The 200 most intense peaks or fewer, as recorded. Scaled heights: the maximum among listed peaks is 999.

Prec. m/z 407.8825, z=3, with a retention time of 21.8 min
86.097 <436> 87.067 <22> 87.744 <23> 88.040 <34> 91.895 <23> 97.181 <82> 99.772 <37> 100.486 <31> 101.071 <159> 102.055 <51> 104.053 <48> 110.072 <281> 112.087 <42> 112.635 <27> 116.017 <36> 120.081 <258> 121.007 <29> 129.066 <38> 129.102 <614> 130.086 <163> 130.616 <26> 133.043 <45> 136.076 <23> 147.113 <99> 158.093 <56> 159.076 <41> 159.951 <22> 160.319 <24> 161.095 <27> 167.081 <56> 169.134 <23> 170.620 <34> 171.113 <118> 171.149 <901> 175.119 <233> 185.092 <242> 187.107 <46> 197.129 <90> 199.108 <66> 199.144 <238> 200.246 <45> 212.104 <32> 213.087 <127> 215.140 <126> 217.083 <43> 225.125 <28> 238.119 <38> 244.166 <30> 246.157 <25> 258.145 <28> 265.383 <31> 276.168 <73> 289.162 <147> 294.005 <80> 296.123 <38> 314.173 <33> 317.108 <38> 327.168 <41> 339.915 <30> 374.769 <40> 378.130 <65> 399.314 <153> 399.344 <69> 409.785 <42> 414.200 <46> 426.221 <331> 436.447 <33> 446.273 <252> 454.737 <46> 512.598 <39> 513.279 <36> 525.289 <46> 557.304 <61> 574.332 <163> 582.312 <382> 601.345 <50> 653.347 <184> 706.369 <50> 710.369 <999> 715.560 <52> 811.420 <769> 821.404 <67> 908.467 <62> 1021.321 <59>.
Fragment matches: immonium D at 88.040, internal GA-CO at 101.071, immonium H at 110.072, immonium R-NH3 at 112.087, internal GA at 129.066, y1-NH3+ at 158.093, internal TG at 159.076, internal PT-CO at 171.113, a2+ at 171.149, y1+ at 175.119, internal DP-CO at 185.092, internal PT at 199.108, b2+ at 199.144, internal DP at 213.087, y3+ at 289.162, b3+ at 314.173, internal PTGA at 327.168, y4+ at 426.221, y10++ at 454.737, y5+ at 525.289, y6+ at 582.312, y7+ at 653.347, y8+ at 710.369, y9+ at 811.420, y10+ at 908.467
Peptide matches: {"VVDPTGAGVHGGR": "99%"}
Formula: C51H84N18O17
Mass error: -0.4 ppm
Matched intensity: 56%
Backbone bonds with an ion: 10 of 12
Protein: Glucosidase II subunit alpha (G4M039)
Protein positions: 878-890
Observed mass: 1220.626 Da

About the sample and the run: Source organism: Schistosoma mansoni. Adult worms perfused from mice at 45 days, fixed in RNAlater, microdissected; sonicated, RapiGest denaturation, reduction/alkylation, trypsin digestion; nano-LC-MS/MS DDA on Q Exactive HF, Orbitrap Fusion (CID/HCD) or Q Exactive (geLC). Protease for the digest: trypsin.